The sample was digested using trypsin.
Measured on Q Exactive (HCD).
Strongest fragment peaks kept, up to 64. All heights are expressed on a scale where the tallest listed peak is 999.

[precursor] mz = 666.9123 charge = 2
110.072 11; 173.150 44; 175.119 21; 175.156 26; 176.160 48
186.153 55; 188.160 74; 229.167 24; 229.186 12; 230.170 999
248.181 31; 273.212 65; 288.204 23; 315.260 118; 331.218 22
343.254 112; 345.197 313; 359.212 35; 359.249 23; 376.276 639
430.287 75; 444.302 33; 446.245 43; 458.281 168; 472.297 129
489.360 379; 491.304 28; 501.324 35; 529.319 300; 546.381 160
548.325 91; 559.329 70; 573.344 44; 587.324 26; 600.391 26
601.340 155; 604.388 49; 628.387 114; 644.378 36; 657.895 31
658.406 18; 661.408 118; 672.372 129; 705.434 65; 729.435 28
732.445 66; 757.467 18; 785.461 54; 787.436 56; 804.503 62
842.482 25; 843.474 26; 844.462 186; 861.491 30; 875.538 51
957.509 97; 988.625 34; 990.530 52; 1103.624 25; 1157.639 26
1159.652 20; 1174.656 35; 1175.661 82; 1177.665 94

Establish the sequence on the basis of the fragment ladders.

The precursor at m/z 666.9123, charge 2+, has a neutral mass of 1331.810 Da.

The y series goes from the C-terminus, and its starting value is water plus a proton (19.018):
y1 376.276: +357.258 = K(+229.16)
y2 489.360: +113.084 = L/I
y3 604.388: +115.028 = D
y4 705.434: +101.046 = T
y5 804.503: +99.069 = V
y6 875.538: +71.035 = A
y7 988.625: +113.087 = L/I
Gap from the last y ion to MH+: 344.19 = tentatively D, after taking off the terminal +229.16

The b ions, taken from the N-terminus, build up from a proton (1.007):
b1 345.197: +344.190 = tentatively D, after taking off the terminal +229.16
b2 458.281: +113.084 = L/I
b3 529.319: +71.038 = A
b4 628.387: +99.068 = V
b5 729.435: +101.048 = T
b6 844.462: +115.027 = D
Whole peptide (MH+, less water) minus the last b ion: 470.34 = maybe K(+229.16) + L/I; order not shown

Partial sequence: [gap 344.190]LAVTDLK(tmt). Read L as L or I.

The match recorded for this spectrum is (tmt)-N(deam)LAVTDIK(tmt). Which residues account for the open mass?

344.190: (tmt)-N(deam), 344.190 by calculation
The peptide's calculated mass is 1331.807 Da.

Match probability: 99%
Assigned peaks: tag ion = 230.170 | b(1) = 345.197 | y(1)-NH3 = 359.249 | y(1) = 376.276 | a(2) = 430.287 | b(2) = 458.281 | y(2) = 489.360 | a(3) = 501.324 | b(3) = 529.319 | a(4) = 600.391 | y(3) = 604.388 | b(4) = 628.387 | y(4) = 705.434 | b(5) = 729.435 | y(5) = 804.503 | b(6) = 844.462 | y(6) = 875.538 | y(7) = 988.625